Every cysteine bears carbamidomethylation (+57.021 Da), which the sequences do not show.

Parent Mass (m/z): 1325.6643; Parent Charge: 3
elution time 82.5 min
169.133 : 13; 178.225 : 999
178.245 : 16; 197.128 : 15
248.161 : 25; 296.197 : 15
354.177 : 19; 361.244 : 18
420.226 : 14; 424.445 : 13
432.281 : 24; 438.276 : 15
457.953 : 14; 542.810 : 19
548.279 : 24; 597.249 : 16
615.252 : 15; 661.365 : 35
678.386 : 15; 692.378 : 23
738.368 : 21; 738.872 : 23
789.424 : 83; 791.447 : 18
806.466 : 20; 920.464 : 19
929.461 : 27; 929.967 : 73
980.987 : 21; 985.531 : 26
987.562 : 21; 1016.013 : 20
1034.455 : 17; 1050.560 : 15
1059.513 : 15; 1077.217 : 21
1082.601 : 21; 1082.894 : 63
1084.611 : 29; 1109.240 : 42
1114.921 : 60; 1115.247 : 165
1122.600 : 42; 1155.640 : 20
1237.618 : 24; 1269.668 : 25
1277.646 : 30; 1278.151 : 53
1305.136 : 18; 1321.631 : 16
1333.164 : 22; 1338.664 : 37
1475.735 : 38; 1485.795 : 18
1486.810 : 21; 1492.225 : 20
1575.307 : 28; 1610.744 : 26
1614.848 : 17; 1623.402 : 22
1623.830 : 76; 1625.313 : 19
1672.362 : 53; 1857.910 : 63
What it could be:
#1 LTDESSPPPQQIQPVVAASATPEGVHTN[Deamidated]GSATSSSLAITK (probable, 90%)
PTMs: deamidation on N28
Molecular formula: C169H276N46O64
Monoisotopic mass: 3973.9756 Da
Cleavages seen: 10 of 39
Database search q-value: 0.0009
Residues whose order the peaks leave open: L1-Q13, P14-T21, P22-V25, G29-T32, S33-L36, T39-K40
Assigned peaks:
b2-H2O: 197.128
y2: 248.161
y3: 361.244
y4: 432.281
b6-H2O: 615.252
y15^2: 738.368
y15^2+i: 738.872
y8-NH3: 789.424
y8: 806.466
y19-H2O^2: 920.464
y19^2: 929.461
y12: 1122.600
y13: 1237.618
y27^2: 1277.646
y27^2+i: 1278.151
y14-NH3: 1321.631
y28-NH3^2: 1333.164
y14: 1338.664
y15: 1475.735
y19: 1857.910

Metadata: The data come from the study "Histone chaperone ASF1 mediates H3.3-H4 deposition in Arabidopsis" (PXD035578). The sample material stems from Arabidopsis thaliana. Conditions of this sample: strain: Col-0; method: IP-MS, 140 min gradient, Orbitrap. Proteolysis: trypsin. The peptide ions were fragmented by HCD.